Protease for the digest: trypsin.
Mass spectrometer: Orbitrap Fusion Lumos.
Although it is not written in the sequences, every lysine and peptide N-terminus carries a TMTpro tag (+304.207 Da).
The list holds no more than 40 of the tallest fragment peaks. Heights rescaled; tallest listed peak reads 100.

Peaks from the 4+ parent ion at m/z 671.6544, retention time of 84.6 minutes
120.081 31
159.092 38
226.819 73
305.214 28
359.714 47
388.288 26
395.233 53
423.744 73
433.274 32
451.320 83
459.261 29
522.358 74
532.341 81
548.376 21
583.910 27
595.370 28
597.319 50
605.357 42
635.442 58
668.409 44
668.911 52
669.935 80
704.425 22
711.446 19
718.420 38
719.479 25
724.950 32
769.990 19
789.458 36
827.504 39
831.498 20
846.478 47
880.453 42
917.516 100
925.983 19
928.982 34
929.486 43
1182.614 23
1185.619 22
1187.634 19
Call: QVWAGAIDTVGDKVLAK
Assignment confidence: confident, 99%
Modified residues: only the fixed ones
Calculated monoisotopic mass: 2682.5890 Da
Share of listed intensity explained: 51%
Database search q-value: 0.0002
Precursor neutral mass: 2682.588 Da
Residues the ladder does not order: T9-V10, G11-D12, K13-V14
Matched peaks:
* 159.092 = imm W
* 305.214 = tag ion
* 433.274 = b1
* 451.320 = y1
* 522.358 = y2
* 532.341 = b2
* 583.910 = y5(2+)
* 605.357 = internal GDK
* 635.442 = y3
* 669.935 = y7(2+)
* 704.425 = internal VGDK
* 718.420 = b3
* 769.990 = y9(2+)
* 789.458 = b4
* 827.504 = y10(2+)
* 846.478 = b5
* 917.516 = b6